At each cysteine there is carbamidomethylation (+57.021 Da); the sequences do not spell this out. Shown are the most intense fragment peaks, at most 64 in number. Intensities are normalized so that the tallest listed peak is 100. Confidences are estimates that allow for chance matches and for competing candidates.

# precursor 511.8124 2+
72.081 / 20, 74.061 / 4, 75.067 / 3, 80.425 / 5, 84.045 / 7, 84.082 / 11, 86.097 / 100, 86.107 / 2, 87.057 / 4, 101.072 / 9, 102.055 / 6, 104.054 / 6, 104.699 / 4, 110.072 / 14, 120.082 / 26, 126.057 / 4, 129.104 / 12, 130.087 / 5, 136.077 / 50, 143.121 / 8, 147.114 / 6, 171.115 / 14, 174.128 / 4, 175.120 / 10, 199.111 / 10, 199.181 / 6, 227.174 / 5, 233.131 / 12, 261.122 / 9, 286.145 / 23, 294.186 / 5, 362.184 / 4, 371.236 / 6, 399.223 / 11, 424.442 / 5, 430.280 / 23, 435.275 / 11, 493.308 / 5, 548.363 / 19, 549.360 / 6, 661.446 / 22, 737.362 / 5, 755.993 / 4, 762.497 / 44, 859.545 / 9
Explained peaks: 74.06 immonium T; 86.10 immonium L/I; 120.08 immonium F; 136.08 immonium Y; 171.12 int(PT-CO); 175.12 y1; 199.11 int(PT); 233.13 a2; 261.12 b2; 430.28 y7^2+; 435.28 y3; 548.36 y4; 661.45 y5; 762.50 y6; 859.55 y7
Putative IDs:
#1 YPTLLLFR [almost certain, 99%]
Modified residues: none
Calculated monoisotopic mass: 1021.5961 Da
Precursor mass error: +13.9 ppm
Bond coverage: 6 of 7
From protein: Thioredoxin domain-containing protein 5 (TXNDC5, Q8NBS9)
Residues: 396-403
Organism: Homo sapiens
Observed mass: 1021.610 Da
Residues the ladder does not order: L6-F7

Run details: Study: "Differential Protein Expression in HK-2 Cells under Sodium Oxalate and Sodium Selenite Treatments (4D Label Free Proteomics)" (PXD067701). The sample analysed here came from Homo sapiens. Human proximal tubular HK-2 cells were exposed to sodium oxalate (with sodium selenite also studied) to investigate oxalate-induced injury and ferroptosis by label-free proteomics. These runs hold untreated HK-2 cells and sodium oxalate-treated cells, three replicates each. The sample: strain: HK-2; material: cells. Protease: trypsin. MS2 spectra: HCD, acquired on Q Exactive.